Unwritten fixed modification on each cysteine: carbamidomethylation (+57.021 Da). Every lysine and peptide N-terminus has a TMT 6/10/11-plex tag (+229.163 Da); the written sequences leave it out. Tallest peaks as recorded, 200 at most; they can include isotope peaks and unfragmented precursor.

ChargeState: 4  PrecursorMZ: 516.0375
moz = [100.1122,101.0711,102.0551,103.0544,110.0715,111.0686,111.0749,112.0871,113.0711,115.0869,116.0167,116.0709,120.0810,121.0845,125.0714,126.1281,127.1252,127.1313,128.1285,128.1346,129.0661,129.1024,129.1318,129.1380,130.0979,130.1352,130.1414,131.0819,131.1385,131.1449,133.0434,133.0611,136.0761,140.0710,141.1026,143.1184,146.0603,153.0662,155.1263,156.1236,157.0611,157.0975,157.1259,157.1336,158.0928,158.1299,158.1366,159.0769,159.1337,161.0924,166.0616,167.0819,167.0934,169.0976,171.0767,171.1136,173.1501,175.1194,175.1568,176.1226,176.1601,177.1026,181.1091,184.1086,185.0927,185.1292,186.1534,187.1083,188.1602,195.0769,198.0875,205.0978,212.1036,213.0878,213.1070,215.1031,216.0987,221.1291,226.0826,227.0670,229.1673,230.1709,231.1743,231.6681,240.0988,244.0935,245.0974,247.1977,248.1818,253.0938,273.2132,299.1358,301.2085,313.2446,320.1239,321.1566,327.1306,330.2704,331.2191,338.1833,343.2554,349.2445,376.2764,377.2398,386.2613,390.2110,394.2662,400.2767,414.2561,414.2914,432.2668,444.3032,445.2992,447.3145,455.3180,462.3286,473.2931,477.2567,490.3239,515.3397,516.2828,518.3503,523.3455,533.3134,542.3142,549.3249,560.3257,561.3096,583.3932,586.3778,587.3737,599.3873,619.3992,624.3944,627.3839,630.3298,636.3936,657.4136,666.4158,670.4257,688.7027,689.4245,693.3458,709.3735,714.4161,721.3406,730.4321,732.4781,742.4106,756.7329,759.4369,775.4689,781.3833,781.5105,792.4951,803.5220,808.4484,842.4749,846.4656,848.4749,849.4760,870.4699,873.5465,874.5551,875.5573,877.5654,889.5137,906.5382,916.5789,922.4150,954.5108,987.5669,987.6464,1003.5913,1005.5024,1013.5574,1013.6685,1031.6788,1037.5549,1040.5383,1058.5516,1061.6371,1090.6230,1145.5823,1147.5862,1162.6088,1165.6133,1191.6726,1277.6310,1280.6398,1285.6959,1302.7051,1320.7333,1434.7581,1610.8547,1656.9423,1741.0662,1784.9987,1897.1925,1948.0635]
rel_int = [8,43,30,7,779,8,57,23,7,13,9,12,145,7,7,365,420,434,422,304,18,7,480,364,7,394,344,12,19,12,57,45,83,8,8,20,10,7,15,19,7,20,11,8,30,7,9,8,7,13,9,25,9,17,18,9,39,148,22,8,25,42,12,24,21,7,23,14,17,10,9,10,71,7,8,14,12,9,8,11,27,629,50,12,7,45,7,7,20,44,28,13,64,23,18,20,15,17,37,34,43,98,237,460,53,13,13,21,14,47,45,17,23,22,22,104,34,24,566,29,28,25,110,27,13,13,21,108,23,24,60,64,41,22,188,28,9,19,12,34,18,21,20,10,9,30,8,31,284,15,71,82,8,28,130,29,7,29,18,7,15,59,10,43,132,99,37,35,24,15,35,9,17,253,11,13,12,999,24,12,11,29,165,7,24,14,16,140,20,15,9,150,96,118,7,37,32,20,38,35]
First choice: FIHDQTSPNPKYR
Reliability: very high, 99%
PTMs: only the fixed ones
Calculated mass: 2060.1209 Da
Error: -0.0 ppm
Matched intensity: 67%
Bond coverage: 11 of 12
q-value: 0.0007
Protein's organism: Homo sapiens
Observed mass: 2060.121 Da
Fragment ions:
101.0711  immonium Q
110.0715  immonium H
111.0749  immonium H isotope
112.0871  immonium R-NH3
120.0810  immonium F
121.0845  immonium F isotope
126.1281  reporter
127.1252  reporter
127.1313  reporter
128.1285  reporter
128.1346  reporter
129.1318  reporter
129.1380  reporter
130.1352  reporter
130.1414  reporter
131.1385  reporter
131.1449  reporter
136.0761  immonium Y
157.0975  internal SP-CO
158.0928  y1-NH3
167.0819  internal SP-H2O
175.1194  y1
176.1226  y1 isotope
184.1086  internal PN-CO
185.0927  internal SP
212.1036  internal PN
213.1070  internal PN isotope
216.0987  internal DQ-CO
230.1709  intact tag
231.1743  intact tag isotope
244.0935  internal DQ
245.0974  internal DQ isotope
253.0938  internal HD
299.1358  internal SPN
321.1566  y2-NH3
338.1833  y2
349.2445  a1
377.2398  b1
455.3180  internal PK
462.3286  a2
477.2567  b6-H2O^2+
490.3239  b2
599.3873  a3
627.3839  b3
666.4158  internal PNPK
709.3735  y10-NH3^2+
714.4161  a4
742.4106  b4
775.4689  y4-NH3
792.4951  y4
842.4749  a5
870.4699  b5
889.5137  y5-NH3
906.5382  y5
1003.5913  y6
1040.5383  b7-H2O
1058.5516  b7
1090.6230  y7
1191.6726  y8
1302.7051  y9-NH3
1434.7581  y10

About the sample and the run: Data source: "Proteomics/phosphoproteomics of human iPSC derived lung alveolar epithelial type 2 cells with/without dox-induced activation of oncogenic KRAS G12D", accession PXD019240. The sample analysed here came from Homo sapiens. Recorded for this sample: strain: iPSC line with NKX2-1 GFP and SFTPC tdTomato reporters; material: iPSC-derived alveolar epithelial type 2 cells; genotype: doxycycline-inducible KRAS G12D in AAVS1; extract: whole proteome; tmt mix: doxycycline vs vehicle. Enzymatic digestion was performed using trypsin. Spectrometer: Q Exactive HF-X. Peaks come from MaxQuant's processed lists, in which most multiply charged fragments are given as 1+.